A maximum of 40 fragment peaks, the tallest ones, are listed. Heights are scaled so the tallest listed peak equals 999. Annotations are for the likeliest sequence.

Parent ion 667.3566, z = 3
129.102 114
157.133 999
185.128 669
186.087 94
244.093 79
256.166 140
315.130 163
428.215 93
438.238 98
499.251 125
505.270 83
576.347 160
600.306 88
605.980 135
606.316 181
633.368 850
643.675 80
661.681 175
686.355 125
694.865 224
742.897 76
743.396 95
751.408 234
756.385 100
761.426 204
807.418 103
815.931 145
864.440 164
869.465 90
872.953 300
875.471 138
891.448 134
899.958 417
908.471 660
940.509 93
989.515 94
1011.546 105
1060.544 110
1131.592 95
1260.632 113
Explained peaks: y5 = 576.347 | y6 +G = 633.368 | y7 +Q = 761.426 | y8 +N = 875.471 | y8^2 = 438.238 | y9 +N = 989.515 | y10 +A = 1060.544 | y11 +A = 1131.592 | y12 +E = 1260.632 | y13^2 +K = 694.865 | y14^2 +I = 751.408 | y15^2 +E = 815.931 | y16^2 +N = 872.953 | y17^2 +A = 908.471 | y17^3 = 605.980 | y18^3 +L = 643.675 | b2 +AL = 185.128 | b3 +A = 256.166 | b5 +NE = 499.251 | b8 +IKE = 869.465 | b9 +A = 940.509 | b10 +A = 1011.546 | b15^2 = 756.385 | y1-H2O = 129.102 | y13-NH3^2 = 686.355 | y14-NH3^2 = 742.897 | y15-NH3^2 = 807.418 | y16-NH3^2 = 864.440 | y17-NH3^2 = 899.958 | a2 = 157.133 | prec-NH3^3 = 661.681 | int. AN = 186.087 | int. NE = 244.093 | int. ANE = 315.130 | int. LANE = 428.215 | y17^3 M+1 = 606.316 | y14-NH3^2 M+1 = 743.396
Possible sequences:
1. ALANEIKEAANNQGSSVRK (prob. 0.99)
Modified residues: none
Chemical formula: C82H142N28O30
Calculated monoisotopic mass: 1999.0447 Da
Intensity explained: 96%
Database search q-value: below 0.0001

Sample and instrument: Sample: Akkermansia muciniphila ATCC BAA-835. Experimental condition: strain: MucT (ATCC BAA-835); material: cells; medium: basal medium; treatment: vehicle control; time: 12 h. Protease: trypsin. For these measurements the instrument was Orbitrap Exploris 480 and fragmentation was done by HCD.